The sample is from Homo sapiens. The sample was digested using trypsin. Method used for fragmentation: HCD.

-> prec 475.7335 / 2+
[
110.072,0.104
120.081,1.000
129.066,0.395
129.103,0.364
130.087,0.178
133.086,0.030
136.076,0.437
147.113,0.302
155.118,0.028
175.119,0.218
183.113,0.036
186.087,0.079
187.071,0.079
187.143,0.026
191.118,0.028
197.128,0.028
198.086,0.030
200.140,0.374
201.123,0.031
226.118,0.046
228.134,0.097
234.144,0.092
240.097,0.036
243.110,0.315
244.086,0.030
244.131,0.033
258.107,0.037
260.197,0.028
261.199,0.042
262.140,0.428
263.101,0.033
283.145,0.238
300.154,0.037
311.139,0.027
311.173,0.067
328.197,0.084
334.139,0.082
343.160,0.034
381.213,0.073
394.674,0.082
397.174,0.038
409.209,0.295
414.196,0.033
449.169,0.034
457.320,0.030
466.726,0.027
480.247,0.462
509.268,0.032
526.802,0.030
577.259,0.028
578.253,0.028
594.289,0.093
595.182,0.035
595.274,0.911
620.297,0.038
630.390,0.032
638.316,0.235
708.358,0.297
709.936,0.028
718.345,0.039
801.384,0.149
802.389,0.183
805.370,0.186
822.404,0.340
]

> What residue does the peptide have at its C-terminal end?
Lysine, written K.

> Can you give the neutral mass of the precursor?
Take the m/z, subtract 1.00728, multiply what remains by 2, and you get 949.452 Da.

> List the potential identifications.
{"GANIN(+0.98)AFDK": "very strong"}

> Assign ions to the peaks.
imm F	120.081
b2	129.066
y1-H2O	129.103
y1-NH3	130.087
y1	147.113
internal AN	186.087
internal N(+0.98)A	187.071
internal NI-CO	200.140
internal NI	228.134
b3	243.110
y2-H2O	244.131
y2	262.140
internal FD	263.101
internal IN(+0.98)A	300.154
internal N(+0.98)AF	334.139
internal NIN(+0.98)	343.160
y3	409.209
internal N(+0.98)AFD	449.169
p-H2O++	466.726
y4	480.247
y5-H2O	577.259
y5-NH3	578.253
y5	595.274
y6	708.358
y7-NH3	805.370
y7	822.404

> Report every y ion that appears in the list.
y1, y2, y3, y4, y5, y6 and y7.

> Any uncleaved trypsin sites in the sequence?
None.